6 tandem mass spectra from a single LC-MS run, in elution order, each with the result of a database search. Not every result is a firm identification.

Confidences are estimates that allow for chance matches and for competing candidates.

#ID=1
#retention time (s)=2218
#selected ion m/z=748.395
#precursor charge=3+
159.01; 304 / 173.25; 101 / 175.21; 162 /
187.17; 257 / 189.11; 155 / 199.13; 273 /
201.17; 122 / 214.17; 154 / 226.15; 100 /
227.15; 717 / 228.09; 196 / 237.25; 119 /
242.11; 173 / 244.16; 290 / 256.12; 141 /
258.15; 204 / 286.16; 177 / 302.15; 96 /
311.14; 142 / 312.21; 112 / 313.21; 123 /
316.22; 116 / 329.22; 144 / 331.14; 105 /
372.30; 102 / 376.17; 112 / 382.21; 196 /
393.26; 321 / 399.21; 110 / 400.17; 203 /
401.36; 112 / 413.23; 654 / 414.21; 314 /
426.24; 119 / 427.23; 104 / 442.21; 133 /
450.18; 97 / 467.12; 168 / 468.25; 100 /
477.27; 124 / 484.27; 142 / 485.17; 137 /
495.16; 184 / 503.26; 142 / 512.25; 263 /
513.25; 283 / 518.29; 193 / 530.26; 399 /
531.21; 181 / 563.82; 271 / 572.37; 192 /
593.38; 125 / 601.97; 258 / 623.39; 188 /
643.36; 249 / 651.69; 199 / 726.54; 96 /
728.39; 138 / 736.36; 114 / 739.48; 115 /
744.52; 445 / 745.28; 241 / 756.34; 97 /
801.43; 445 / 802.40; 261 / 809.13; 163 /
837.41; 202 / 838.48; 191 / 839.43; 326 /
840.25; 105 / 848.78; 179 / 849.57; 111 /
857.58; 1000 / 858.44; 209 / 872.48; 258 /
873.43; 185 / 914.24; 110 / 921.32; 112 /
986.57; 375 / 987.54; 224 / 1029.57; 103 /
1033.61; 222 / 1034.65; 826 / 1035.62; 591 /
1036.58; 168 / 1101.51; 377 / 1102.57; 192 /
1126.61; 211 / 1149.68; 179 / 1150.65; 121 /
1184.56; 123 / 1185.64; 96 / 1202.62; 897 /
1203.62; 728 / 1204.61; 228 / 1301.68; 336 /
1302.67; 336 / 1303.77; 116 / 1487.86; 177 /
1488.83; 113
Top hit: QGSEIQDSPDFRILQ[Deamidated]KKPR
Conf.: 20%
Competing matches: QGSEQIDSPDFRILQ[Deamidated]KKPR, probability 20%
The order of two neighbouring residues is in doubt.
Observed mass: 2242.163 Da
Marked peaks (best match): y1 +R 175.21; y3 +KP 400.17; y5++ +Q[Deamidated]K 329.22; y10 1301.68; y10++ 651.69; y13++ +DSP 801.43; y17++ 1029.57; b6 643.36; y3-H2O 382.21; b3-NH3 256.12; y10 isotope 1302.67

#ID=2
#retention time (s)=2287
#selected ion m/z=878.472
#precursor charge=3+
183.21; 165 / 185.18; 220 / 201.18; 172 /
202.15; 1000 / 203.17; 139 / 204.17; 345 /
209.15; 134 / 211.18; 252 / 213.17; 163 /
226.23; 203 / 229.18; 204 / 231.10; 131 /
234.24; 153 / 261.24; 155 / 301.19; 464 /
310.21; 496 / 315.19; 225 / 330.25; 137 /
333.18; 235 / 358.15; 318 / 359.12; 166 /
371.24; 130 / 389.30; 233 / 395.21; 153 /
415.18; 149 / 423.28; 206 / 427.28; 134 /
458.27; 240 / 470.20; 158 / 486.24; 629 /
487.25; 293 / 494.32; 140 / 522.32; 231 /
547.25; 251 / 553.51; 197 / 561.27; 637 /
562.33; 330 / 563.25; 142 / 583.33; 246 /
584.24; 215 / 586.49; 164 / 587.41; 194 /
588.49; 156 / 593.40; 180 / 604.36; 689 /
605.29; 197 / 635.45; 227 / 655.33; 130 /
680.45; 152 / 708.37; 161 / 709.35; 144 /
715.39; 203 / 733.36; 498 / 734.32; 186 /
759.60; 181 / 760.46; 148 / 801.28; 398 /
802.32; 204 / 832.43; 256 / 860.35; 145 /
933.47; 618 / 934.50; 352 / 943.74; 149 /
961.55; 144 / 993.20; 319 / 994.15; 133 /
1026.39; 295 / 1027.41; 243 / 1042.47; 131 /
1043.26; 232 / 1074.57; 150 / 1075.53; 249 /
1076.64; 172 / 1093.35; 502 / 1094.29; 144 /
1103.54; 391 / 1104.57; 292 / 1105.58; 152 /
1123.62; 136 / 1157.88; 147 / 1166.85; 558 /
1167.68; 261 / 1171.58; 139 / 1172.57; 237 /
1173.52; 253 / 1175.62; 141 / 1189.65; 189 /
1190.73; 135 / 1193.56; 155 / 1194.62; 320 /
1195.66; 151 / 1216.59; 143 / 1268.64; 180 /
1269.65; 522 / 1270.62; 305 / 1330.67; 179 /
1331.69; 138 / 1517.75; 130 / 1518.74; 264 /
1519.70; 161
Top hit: SNVFTVVTRGAGIGGLGITVEGPSESK with an M+1 precursor
Conf.: 99%
From protein: Filamin-B (Flnb, Q80X90)
Observed mass: 2632.394 Da (M+1 peak)
Marked peaks: y2 +SK 234.24; y5 +PSE 547.25; y6 +G 604.36; y7 +E 733.36; y8 +V 832.43; y9 +T 933.47; y11 +GI 1103.54; y12 +L 1216.59; y14 +GG 1330.67; y20++ 943.74; y21++ +V 993.20; y23++ +TV 1093.35; y24++ +F 1166.85; b2 +SN 202.15; b3 +V 301.19; b12 1189.65; b14++ +IG 680.45; y7-H2O 715.39; y6 isotope 605.29; y7 isotope 734.32; y9 isotope 934.50; y11 isotope 1104.57; b12 isotope 1190.73; y14 isotope 1331.69

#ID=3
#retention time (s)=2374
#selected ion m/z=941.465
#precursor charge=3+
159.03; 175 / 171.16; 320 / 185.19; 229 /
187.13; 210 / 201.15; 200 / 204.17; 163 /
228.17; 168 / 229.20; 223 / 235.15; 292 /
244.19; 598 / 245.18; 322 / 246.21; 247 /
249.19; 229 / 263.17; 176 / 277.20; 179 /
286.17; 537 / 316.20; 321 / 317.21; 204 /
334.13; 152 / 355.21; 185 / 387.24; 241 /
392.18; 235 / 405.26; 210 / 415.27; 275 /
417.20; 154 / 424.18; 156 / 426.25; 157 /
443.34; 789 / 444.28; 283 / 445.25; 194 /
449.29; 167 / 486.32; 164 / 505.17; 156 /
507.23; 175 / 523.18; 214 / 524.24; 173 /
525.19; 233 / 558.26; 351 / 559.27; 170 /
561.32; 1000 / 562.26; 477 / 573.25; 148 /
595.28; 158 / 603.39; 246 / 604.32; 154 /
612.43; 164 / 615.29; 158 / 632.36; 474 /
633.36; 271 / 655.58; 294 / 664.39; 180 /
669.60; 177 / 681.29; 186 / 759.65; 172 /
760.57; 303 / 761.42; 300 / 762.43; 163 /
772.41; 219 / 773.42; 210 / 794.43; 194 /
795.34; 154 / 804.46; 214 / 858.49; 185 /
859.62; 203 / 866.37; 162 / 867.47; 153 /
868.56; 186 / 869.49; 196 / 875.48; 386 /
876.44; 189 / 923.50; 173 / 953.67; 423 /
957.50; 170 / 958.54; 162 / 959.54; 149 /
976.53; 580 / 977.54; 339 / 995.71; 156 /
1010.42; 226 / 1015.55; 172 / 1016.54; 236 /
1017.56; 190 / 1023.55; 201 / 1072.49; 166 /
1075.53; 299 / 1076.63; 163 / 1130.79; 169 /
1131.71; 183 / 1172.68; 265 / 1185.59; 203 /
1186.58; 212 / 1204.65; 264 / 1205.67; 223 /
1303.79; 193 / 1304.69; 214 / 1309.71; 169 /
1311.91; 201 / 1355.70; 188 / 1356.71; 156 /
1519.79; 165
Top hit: GLDFEAQDQHTLYVEVTNEAPFAVK with an M+1 precursor
Conf.: 98%
From protein: Cadherin-3 (Cdh3, P10287)
Observed mass: 2821.373 Da (M+1 peak)
Marked peaks: y2 +VK 246.21; y5 +PFA 561.32; y6 +A 632.36; y8 +NE 875.48; y9 +T 976.53; y10 +V 1075.53; y11 +E 1204.65; y12 +V 1303.79; y20++ 1130.79; b2 +GL 171.16; b3 +D 286.17; b12 1355.70; b16++ 923.50; y2-H2O 228.17; y2-NH3 229.20; y8-NH3 858.49; b4-H2O 415.27; a4 405.26; b6-H2O or y6-NH3 615.29; y9 isotope 977.54; y10 isotope 1076.63; y11 isotope 1205.67; b12 isotope 1356.71

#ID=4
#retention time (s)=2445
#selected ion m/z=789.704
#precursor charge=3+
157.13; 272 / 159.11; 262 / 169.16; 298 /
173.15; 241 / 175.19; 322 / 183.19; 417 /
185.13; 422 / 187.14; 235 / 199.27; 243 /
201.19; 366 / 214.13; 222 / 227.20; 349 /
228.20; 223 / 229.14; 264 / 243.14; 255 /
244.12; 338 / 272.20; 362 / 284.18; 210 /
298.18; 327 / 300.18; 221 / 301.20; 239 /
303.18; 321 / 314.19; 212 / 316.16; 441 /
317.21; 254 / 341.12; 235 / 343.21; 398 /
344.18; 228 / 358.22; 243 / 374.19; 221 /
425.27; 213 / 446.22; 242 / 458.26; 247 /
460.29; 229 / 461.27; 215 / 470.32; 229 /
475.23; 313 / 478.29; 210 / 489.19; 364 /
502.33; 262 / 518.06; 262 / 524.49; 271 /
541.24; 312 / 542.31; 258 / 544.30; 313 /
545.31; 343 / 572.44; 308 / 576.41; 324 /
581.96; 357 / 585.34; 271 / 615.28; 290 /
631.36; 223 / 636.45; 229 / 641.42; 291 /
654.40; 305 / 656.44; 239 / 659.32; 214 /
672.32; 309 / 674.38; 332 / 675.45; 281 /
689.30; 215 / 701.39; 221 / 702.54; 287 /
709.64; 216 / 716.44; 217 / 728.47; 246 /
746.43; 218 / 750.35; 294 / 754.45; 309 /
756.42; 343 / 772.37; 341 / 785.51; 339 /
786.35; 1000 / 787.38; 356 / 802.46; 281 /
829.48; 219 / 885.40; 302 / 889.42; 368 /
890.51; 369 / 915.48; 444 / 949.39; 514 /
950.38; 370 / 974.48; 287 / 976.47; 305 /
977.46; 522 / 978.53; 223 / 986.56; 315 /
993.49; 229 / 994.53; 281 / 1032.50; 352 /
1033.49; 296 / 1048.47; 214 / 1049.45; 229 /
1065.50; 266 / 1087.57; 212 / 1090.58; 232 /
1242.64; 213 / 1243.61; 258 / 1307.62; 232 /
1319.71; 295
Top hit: HYQDAGNYVCETALQEVEGLK
Conf.: 99%
From protein: CD166 antigen (Alcam, Q61490)
Observed mass: 2366.090 Da
Cleavage: one end was not made by the enzyme
Marked peaks: y3 +GLK 317.21; y3++ 159.11; y4 +E 446.22; y5 +V 545.31; y6 +E 674.38; y7 +Q 802.46; y8 +L 915.48; y8++ 458.26; y9 +A 986.56; y10 +T 1087.57; y12 +CE 1319.71; b2 +HY 301.20; b5 +QDA 615.28; b6 +G 672.32; b7 +N 786.35; b8 +Y 949.39; b8++ 475.23; b9 +V 1048.47; b10++ +C 576.41; y2-NH3 243.14; y3-NH3 300.18; y10++ or b4 544.30; b7 isotope 787.38; b8 isotope 950.38

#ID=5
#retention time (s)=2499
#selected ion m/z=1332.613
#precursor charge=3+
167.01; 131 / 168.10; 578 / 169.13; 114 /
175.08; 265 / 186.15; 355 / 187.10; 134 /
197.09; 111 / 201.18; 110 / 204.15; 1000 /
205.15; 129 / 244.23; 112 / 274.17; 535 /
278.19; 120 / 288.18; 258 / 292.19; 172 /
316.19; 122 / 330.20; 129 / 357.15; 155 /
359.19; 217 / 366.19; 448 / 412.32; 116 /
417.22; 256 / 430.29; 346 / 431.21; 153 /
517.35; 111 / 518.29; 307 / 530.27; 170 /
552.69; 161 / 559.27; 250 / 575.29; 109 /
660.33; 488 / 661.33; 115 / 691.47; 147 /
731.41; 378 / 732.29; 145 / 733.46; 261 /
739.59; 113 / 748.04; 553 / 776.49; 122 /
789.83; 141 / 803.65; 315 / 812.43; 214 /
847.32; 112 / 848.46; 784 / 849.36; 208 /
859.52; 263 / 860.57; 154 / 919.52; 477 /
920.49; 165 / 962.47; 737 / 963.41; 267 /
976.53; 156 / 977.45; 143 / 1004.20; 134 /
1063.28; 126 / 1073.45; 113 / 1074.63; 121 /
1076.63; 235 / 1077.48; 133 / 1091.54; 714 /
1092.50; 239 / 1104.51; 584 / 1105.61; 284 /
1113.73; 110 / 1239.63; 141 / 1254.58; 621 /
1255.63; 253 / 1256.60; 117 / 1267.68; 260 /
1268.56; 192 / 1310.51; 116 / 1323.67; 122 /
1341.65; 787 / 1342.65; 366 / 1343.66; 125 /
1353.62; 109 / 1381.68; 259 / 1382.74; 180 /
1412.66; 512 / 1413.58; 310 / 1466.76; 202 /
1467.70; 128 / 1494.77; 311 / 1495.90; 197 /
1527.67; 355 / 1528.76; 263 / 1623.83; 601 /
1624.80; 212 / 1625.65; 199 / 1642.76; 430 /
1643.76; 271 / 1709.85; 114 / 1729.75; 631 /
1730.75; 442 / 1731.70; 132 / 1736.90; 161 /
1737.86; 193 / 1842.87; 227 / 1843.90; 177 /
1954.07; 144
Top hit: YRVVGSADAGQYNLEITDAELSDDASYECQATEAALR with an M+1 precursor
Conf.: 75%
Observed mass: 3994.817 Da (M+1 peak)
Marked peaks: y1 +R 175.08; y2 +L 288.18; y3 +A 359.19; y4 +A 430.29; y5 +E 559.27; y6 +T 660.33; y7 +A 731.41; y7++ 366.19; y8 +Q 859.52; y9 +C 962.47; y10 +E 1091.54; y11 +Y 1254.58; y12 +S 1341.65; y13 +A 1412.66; y14 +D 1527.67; y15 +D 1642.76; y16 +S 1729.75; y17 +L 1842.87; b4 518.29; b5 +G 575.29; b7 +SA 733.46; b8 +D 848.46; b9 +A 919.52; b10 +G 976.53; b11 +Q 1104.51; b12 +Y 1267.68; b13 +N 1381.68; b13++ 691.47; b14 +L 1494.77; b14++ 748.04; b15 +E 1623.83; b15++ 812.43; b16 +I 1736.90; y4-H2O 412.32; y12-H2O 1323.67; b32-H2O++ 1709.85; a2 292.19; a12 1239.63; a13 1353.62; a14 1466.76; y6 isotope 661.33; y7 isotope 732.29; b8 isotope 849.36; y8 isotope 860.57; b9 isotope 920.49; y9 isotope 963.41; y10 isotope 1092.50; b11 isotope 1105.61; y11 isotope 1255.63; b12 isotope 1268.56; y12 isotope 1342.65; b13 isotope 1382.74; y13 isotope 1413.58; b14 isotope 1495.90; y14 isotope 1528.76; b15 isotope 1624.80; y15 isotope 1643.76; y16 isotope 1730.75; b16 isotope 1737.86; y17 isotope 1843.90

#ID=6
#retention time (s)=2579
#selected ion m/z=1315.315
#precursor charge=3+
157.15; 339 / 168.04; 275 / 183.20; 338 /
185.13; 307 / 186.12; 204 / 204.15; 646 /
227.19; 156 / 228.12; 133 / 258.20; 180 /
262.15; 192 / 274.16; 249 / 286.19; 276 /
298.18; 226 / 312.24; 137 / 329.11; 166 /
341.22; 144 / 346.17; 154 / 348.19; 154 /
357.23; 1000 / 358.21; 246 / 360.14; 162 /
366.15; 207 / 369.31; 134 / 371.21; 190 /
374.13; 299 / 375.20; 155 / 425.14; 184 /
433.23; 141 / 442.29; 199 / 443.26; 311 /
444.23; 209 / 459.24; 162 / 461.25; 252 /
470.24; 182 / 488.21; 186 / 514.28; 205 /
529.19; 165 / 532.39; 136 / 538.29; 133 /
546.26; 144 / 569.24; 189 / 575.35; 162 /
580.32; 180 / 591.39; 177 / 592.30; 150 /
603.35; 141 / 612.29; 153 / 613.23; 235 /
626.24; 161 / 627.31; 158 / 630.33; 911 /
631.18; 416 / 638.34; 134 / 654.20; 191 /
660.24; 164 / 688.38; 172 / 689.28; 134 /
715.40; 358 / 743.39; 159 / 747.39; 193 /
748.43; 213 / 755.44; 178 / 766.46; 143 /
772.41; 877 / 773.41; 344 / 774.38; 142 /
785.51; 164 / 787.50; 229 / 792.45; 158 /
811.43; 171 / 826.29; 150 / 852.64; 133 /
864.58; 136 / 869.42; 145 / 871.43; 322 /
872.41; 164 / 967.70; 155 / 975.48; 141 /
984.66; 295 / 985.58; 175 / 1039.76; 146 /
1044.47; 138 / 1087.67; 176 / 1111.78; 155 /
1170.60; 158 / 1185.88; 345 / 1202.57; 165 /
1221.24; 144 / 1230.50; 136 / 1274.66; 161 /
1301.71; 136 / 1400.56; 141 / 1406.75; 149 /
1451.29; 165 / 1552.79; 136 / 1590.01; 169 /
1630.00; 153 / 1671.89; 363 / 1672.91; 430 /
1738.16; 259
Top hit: ALGDIPLSYLCDFSPQDLHSVPSSVMWLVGPQDLDK with an M+1 precursor
Conf.: 75%
Competing matches: ALGDIPLSYLCDFSPQ[Deamidated]DLHSVPSSVMWLVGPQDLDK, probability 10%
The extra dalton could be deamidation or an isotope peak.
From protein: Mesothelin (Msln, Q61468)
Observed mass: 3942.923 Da (M+1 peak)
Marked peaks (best match): y2 +DK 262.15; y6 715.40; y7 +G 772.41; y8 +V 871.43; y9 +L 984.66; y10 +W 1170.60; y11 +M 1301.71; y15 1671.89; b2 +AL 185.13; b4 +GD 357.23; b5 +I 470.24; y7-NH3 755.44; a2 157.15; a5 442.29; y7 isotope 773.41; y8 isotope 872.41; y9 isotope 985.58; y15 isotope 1672.91

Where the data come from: In terms of species, the sample is from Mus musculus. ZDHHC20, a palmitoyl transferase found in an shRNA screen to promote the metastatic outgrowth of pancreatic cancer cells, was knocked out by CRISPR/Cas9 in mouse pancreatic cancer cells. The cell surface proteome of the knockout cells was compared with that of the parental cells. Sample conditions: material: pancreatic cancer cells; genotype: wild type (parental); extract: cell surface biotinylation enrichment. The peptides result from digestion with trypsin. Measured on Orbitrap Fusion Lumos (HCD). Fragment m/z values are accurate only to about 0.5.